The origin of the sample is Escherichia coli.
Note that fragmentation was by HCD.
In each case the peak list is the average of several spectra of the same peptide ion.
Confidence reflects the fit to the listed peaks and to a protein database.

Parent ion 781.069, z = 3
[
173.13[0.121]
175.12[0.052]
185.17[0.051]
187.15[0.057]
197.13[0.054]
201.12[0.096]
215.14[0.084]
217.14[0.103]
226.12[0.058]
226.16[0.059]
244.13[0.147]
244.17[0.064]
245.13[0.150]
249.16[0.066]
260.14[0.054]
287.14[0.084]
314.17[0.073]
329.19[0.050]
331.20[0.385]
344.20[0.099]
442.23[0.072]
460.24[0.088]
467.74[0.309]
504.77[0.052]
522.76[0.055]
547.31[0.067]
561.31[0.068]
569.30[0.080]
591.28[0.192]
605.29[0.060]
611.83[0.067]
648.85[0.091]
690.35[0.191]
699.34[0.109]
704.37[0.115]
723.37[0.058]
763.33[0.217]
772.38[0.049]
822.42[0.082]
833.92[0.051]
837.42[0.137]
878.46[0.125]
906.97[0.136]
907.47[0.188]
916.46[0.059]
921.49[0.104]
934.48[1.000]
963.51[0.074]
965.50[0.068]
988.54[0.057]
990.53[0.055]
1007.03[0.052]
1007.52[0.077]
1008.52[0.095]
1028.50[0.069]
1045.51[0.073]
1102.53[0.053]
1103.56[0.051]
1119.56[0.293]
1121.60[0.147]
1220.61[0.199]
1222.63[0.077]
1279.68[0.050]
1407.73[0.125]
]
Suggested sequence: MKKFTGEVSLTGQPFVMEPSK
Estimated probability: 0.99
PTMs: none
Chemical formula: C105H169N25O31S2
Theoretical neutral mass: 2340.1858 Da
Backbone bonds with an ion: 13 of 20
Taxon: Escherichia coli
Labelled peaks:
* 934.48 = y8
* 331.20 = y3
* 467.74 = y8++
* 1119.56 = y10
* 1220.61 = y11
* 591.28 = y5
* 690.35 = y6
* 245.13 = internal-PF
* 1121.60 = b10
* 837.42 = y7
* 1407.73 = b13
* 173.13 = internal-SL-CO
* 704.37 = b13++
* 921.49 = b8
* 217.14 = internal-PF-CO
* 344.20 = internal-PFV
* 201.12 = internal-SL
* 1008.52 = b9
* 460.24 = y4
* 287.14 = y5-H2O++
* 215.14 = internal-LT
* 822.42 = b7
* 314.17 = y3-NH3
* 1045.51 = y9-NH3
* 442.23 = y4-H2O
* 561.31 = b10++
* 611.83 = b11++
* 916.46 = y8-H2O
* 226.12 = internal-QP
* 187.15 = internal-LT-CO
* 522.76 = y9-H2O++
* 990.53 = b9-H2O
* 260.14 = b2
* 197.13 = internal-LT-H2O
* 1102.53 = y10-NH3
* 504.77 = b9++
* 1279.68 = b12